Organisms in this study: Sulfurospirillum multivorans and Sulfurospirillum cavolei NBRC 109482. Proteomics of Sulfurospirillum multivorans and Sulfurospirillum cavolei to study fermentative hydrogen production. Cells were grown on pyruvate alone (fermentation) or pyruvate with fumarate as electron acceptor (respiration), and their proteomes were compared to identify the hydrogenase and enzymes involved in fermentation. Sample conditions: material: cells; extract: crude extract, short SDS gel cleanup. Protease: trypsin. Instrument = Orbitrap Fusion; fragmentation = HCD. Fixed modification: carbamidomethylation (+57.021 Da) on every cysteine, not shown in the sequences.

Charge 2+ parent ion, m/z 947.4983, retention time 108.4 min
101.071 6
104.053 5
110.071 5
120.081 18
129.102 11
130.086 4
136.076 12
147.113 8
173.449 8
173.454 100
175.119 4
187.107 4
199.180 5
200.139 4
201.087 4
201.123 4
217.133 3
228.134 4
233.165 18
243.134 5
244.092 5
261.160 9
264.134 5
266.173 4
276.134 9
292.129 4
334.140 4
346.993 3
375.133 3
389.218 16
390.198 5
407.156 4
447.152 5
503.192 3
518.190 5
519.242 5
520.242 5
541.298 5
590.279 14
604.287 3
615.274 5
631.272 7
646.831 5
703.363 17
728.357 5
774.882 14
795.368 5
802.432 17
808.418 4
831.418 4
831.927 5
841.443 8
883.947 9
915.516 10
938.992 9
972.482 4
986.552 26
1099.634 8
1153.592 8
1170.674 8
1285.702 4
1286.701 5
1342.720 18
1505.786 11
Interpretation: IFQYGDAIAIVLAENEK [very strong]
Mods: none | Calculated mass: 1892.9884 Da | Precursor error: -3.3 ppm | Bond coverage: 14 of 16 | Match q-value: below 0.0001 | Source protein: Aldehyde oxidoreductase (SMUL_2101, A0AA86AMD8) | Location: 274-290 | Species: Sulfurospirillum multivorans | Order not shown by the fragments: I1-F2, N15-E16
Fragment ions:
101.071 6 imm Q
104.053 5 ?
110.071 5 ?
120.081 18 imm F
129.102 11 y1-18
130.086 4 y1-17
136.076 12 imm Y
147.113 8 y1
173.449 8 ?
173.454 100 ?
175.119 4 ?
187.107 4 ?
199.180 5 ?
200.139 4 ?
201.087 4 int. AE
201.123 4 ?
217.133 3 ?
228.134 4 ?
233.165 18 a2
243.134 5 ?
244.092 5 int. EN
261.160 9 b2
264.134 5 int. QY-28
266.173 4 ?
276.134 9 int. FQ
292.129 4 int. QY
334.140 4 ?
346.993 3 ?
375.133 3 ?
389.218 16 b3
390.198 5 y3
407.156 4 int. YGDA
447.152 5 ?
503.192 3 ?
518.190 5 ?
519.242 5 y4
520.242 5 ?
541.298 5 ?
590.279 14 y5
604.287 3 ?
615.274 5 ?
631.272 7 ?
646.831 5 ?
703.363 17 y6
728.357 5 ?
774.882 14 ?
795.368 5 b7
802.432 17 y7
808.418 4 y15-18^2+
831.418 4 ?
831.927 5 ?
841.443 8 ?
883.947 9 ?
915.516 10 y8
938.992 9 parent-17^2+
972.482 4 ?
986.552 26 y9
1099.634 8 y10
1153.592 8 ?
1170.674 8 y11
1285.702 4 y12
1286.701 5 y12 isotope
1342.720 18 y13
1505.786 11 y14